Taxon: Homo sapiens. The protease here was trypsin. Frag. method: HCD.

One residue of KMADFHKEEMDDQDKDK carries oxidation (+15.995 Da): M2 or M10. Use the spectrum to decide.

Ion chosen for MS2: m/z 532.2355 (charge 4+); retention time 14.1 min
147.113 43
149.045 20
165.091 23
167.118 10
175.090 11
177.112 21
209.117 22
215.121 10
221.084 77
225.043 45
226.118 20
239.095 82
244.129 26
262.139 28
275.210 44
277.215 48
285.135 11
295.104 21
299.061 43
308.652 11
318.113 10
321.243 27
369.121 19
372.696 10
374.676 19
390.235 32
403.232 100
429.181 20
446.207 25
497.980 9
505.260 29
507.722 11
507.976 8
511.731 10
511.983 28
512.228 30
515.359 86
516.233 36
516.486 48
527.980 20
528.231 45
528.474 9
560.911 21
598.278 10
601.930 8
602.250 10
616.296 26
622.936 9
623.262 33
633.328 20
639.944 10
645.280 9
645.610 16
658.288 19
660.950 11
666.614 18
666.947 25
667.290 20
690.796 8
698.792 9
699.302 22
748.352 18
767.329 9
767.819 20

The peptide is KMADFHKEEM(ox)DDQDKDK, with the modification on M10. On the basis of b4 at 446.207, y13^3 at 560.911 and y15^3 at 622.936, the site that fits is M10, not M2.

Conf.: 0.98
Annotation: 516.486 [p-CH4SO^4+i] | 528.231 [p-NH3^4+i] | 147.113 [y1] | 516.233 [p-CH4SO^4] | 623.262 [b10-H2O^2] | 390.235 [y3] | 505.260 [y4] | 262.139 [y2] | 244.129 [y2-H2O] | 616.296 [y5-NH3] | 446.207 [b4] | 666.947 [y16^3+i] | 560.911 [y13^3] | 527.980 [p-NH3^4] | 633.328 [y5] | 429.181 [b4-NH3] | 374.676 [y6^2] | 748.352 [y6] | 666.614 [y16^3] | 308.652 [y5-NH3^2] | 318.113 [int. MAD] | 622.936 [y15^3] | 767.329 [y12^2] | 698.792 [y11^2]